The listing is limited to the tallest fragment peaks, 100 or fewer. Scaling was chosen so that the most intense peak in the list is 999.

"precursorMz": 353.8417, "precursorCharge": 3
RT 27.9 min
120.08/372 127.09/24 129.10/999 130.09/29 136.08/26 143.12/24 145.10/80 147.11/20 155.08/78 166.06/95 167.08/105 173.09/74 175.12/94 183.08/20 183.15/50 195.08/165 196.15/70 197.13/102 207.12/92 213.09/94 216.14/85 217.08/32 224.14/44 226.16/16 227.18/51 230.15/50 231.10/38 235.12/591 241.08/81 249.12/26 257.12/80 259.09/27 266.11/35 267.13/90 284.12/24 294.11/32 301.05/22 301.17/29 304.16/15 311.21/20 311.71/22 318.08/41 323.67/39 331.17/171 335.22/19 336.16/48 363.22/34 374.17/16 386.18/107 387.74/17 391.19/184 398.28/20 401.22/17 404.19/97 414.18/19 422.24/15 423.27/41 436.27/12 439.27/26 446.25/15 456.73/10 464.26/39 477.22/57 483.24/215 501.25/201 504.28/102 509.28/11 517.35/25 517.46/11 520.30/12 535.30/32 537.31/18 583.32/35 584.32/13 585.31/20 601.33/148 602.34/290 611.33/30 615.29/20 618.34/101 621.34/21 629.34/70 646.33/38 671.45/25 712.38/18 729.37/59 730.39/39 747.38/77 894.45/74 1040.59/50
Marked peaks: y2 +TF = 267.13, y3 +H = 404.19, y4 +P = 501.25, y5 +K = 629.34, y6 +T = 730.39, y7(2+) +A = 401.22, b2 +EE = 259.09, y2-H2O = 249.12, y3-H2O = 386.18, y4-H2O = 483.24, y5-H2O = 611.33, y6-H2O = 712.38, y8-H2O(2+) = 456.73, b2-H2O = 241.08, a2 = 231.10, internal-KPH = 363.22, internal-TKPH = 464.26, immonium F = 120.08
First choice: EEATKPHTF
Conf.: confident
Mods: none
Calculated mass: 1058.5033 Da
Error: -0.0 ppm
Bonds covered: 6 of 8
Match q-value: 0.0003
Measured neutral mass: 1058.503 Da

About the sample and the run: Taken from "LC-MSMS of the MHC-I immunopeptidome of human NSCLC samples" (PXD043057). Origin (species): Homo sapiens. Sample conditions: material: lung tumor tissue; clinical group: non-small cell lung carcinoma; extract: MHC class I immunoprecipitation (W6/32), eluted peptides. Digestion protocol: none (no protease). Recorded on orbitrap.